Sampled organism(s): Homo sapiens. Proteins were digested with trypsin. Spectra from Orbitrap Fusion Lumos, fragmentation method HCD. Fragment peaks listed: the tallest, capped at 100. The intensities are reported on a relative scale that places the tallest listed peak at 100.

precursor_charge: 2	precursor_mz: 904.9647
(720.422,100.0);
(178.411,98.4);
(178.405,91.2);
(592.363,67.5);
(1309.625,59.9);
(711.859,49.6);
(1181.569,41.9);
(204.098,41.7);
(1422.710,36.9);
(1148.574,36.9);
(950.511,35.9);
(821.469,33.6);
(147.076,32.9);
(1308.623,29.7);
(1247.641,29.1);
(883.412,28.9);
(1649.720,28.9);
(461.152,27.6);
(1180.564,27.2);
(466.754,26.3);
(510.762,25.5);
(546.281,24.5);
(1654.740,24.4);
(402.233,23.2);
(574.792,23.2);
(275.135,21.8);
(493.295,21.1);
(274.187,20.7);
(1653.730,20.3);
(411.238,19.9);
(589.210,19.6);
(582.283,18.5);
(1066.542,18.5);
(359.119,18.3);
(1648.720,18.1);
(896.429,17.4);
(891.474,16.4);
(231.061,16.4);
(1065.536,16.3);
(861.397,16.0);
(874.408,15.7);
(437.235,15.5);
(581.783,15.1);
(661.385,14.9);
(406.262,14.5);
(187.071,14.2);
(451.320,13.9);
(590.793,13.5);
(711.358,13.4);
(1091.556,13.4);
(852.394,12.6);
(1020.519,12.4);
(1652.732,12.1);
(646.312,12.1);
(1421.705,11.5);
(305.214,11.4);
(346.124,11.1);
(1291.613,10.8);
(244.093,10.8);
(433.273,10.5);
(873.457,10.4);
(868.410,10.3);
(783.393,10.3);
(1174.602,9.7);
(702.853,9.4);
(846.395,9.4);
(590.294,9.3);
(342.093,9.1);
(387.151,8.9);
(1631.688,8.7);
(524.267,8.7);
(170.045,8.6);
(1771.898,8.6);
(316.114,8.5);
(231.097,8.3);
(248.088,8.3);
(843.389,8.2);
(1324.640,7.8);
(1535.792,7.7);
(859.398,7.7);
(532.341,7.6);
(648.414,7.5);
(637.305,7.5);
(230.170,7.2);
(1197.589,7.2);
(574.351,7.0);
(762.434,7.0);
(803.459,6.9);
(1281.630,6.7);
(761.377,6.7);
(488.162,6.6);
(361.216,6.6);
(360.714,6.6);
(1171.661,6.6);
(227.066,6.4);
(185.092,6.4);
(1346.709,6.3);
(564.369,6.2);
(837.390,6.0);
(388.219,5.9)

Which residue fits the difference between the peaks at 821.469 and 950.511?
The observed gap, 129.042, agrees with the residue mass of glutamate (E), 129.043.

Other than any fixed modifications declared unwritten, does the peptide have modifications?
Yes, the peptide is modified: a TMTpro tag on the N-terminus.

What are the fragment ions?
m/z 147.076: y1 +Q
m/z 204.098: y2 +G
m/z 275.135: y3 +A
m/z 388.219: y4 +I
m/z 406.262: b1 +(tmtpro)-T
m/z 493.295: b2 +S
m/z 592.363: b3 +V
m/z 720.422: b4 +Q
m/z 821.469: b5 +T
m/z 950.511: b6 +E
m/z 1065.536: b7 +D
m/z 1180.564: b8 +D
m/z 1308.623: b9 +Q
m/z 1421.705: b10 +L
m/z 187.071: y2-NH3
m/z 574.351: b3-H2O
m/z 803.459: b5-H2O
m/z 564.369: a3
m/z 346.124: int TED
m/z 359.119: int DDQ
m/z 461.152: int TEDD
m/z 488.162: int EDDQ
m/z 305.214: cleaved tag
m/z 1066.542: b7 M+1

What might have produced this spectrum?
(tmtpro)-TSVQTEDDQLIAGQ (99%)

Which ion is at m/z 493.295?
m/z 493.295 is assigned as b2, that is, the first 2 residues (TS), charge 1+.

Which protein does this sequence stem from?
Catenin alpha-1 (CTNNA1, P35221), residues 654 to 667 (not unique: other genes encoding it, 1).